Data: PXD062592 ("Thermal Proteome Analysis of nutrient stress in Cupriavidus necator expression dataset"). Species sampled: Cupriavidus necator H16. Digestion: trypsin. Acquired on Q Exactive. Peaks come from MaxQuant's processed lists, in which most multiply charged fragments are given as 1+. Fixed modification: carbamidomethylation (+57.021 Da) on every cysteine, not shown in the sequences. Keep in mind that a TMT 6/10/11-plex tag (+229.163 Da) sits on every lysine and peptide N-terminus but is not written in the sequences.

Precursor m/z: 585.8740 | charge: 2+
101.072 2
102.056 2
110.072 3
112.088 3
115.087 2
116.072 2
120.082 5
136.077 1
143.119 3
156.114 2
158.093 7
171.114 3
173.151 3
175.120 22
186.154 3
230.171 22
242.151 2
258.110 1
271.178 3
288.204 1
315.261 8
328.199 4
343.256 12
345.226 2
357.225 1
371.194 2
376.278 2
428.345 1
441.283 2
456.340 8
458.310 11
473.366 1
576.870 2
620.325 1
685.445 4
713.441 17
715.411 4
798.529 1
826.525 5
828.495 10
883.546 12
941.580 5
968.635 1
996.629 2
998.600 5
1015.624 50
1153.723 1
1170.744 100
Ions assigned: 101.07 (immonium Q) | 102.06 (immonium E) | 112.09 (immonium R-17) | 158.09 (y1-17) | 175.12 (y1) | 230.17 (whole tag) | 271.18 (y2-17) | 288.20 (y2) | 315.26 (a1) | 328.20 (y3-17) | 343.26 (b1) | 345.23 (y3) | 371.19 (internal-LQE) | 428.35 (a2) | 441.28 (y4-17) | 456.34 (b2) | 458.31 (y4) | 576.87 (precursor-18(2+)) | 685.45 (a4) | 713.44 (b4) | 715.41 (y6) | 798.53 (a5) | 826.53 (b5) | 828.50 (y7) | 883.55 (b6) | 968.64 (a7) | 996.63 (b7) | 1170.74 (precursor)
Best match: LLQELGLR
Conf.: very strong, 99%
Calculated monoisotopic mass: 1169.7335 Da
Mass error: -0.0 ppm
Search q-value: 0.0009
Residues the ladder does not order: Q3-E4